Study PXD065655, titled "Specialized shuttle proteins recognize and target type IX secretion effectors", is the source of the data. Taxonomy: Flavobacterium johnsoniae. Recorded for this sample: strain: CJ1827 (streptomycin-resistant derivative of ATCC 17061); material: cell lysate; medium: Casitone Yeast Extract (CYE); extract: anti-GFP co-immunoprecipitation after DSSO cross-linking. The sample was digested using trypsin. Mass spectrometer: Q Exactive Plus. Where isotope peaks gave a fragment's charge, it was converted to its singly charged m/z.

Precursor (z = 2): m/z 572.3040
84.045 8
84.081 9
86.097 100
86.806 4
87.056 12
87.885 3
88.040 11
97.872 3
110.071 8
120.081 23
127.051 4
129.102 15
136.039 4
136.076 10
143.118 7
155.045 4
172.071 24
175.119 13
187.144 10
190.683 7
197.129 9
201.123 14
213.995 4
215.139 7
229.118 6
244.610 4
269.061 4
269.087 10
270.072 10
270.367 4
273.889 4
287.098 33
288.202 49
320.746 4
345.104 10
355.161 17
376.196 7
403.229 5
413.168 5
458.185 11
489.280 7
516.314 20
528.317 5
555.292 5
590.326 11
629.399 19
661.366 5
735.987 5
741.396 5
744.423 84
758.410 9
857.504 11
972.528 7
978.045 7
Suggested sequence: GNDIDILDLR (high)
Mods: none | Theoretical neutral mass: 1142.5932 Da | Neutral mass: 1142.593 Da
Peak assignments:
ion	m/z
y1+	175.12
y2+	288.20
y3+	403.23
y4+	516.31
y5+	629.40
y6+	744.42
y7+	857.50
y8+	972.53
b2+	172.07
b3+	287.10
b2-NH3+	155.05
b3-H2O+	269.09
b3-NH3+	270.07
int(DI-CO)	201.12
int(DI)	229.12
int(NDID)	458.19
imm(L/I)	86.10
imm(N)	87.06
imm(D)	88.04